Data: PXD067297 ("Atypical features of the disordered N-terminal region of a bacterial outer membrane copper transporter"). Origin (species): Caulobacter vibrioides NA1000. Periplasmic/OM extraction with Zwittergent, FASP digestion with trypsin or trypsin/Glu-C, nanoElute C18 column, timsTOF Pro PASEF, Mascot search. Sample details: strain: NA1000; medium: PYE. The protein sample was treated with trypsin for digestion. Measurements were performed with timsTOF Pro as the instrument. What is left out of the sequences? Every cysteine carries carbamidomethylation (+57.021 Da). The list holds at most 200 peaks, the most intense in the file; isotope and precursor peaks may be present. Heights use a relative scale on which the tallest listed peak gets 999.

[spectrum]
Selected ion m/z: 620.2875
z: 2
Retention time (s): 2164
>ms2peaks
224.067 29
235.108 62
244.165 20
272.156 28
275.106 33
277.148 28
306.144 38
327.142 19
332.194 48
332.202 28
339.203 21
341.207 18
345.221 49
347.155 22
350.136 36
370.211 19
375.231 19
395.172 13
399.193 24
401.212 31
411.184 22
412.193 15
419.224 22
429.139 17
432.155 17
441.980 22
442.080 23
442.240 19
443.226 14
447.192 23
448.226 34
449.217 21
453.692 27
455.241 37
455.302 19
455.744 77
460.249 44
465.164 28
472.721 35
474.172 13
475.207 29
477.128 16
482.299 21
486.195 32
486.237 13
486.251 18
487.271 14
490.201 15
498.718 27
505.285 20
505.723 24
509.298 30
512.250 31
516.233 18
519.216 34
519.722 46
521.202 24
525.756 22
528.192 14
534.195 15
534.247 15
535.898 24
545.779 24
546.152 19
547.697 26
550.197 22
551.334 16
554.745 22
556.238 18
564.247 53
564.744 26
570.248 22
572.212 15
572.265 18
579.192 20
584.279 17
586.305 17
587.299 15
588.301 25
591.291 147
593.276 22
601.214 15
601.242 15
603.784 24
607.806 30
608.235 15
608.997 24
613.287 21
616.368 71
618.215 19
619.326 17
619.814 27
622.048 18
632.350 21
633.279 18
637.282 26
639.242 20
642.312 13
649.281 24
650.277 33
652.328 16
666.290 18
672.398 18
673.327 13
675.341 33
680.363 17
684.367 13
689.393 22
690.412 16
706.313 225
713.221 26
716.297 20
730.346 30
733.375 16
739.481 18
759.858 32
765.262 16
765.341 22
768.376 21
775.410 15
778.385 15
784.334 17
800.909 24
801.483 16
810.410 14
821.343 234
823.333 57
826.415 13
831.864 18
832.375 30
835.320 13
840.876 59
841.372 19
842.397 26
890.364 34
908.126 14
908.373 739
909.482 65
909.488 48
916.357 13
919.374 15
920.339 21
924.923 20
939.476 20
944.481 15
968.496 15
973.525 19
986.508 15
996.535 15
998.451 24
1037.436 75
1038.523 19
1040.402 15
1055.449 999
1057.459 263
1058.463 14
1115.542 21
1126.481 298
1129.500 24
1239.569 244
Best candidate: IAFSDDMDGLR
Estimated probability: 0.99
Molecular formula: C52H82N14O19S | Calculated monoisotopic mass: 1238.5601 Da | Mass error: +0.2 ppm | Explained intensity: 51% | Bonds covered: 8 of 10 | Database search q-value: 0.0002 | From protein: Lysine--tRNA ligase (lysS, B8GXH3) | Species: Caulobacter vibrioides | Cleavage: one end was not made by the enzyme | Stretches of unproven order: G9-R11
Peak labels: 235.108 [internal FS], 306.144 [internal AFS], 332.194 [b3+], 345.221 [y3+], 350.136 [internal FSD], 401.212 [b4-H2O+], 419.224 [b4+], 442.240 [y4-H2O+], 443.226 [y4-NH3+], 460.249 [y4+], 477.128 [internal DDMD], 519.216 [y9-H2O++], 534.247 [b5+], 554.745 [y10-H2O++], 591.291 [y5+], 649.281 [b6+], 706.313 [y6+], 821.343 [y7+], 890.364 [y8-H2O+], 908.373 [y8+], 1037.436 [y9-H2O+], 1055.449 [y9+], 1126.481 [y10+], 1239.569 [precursor+]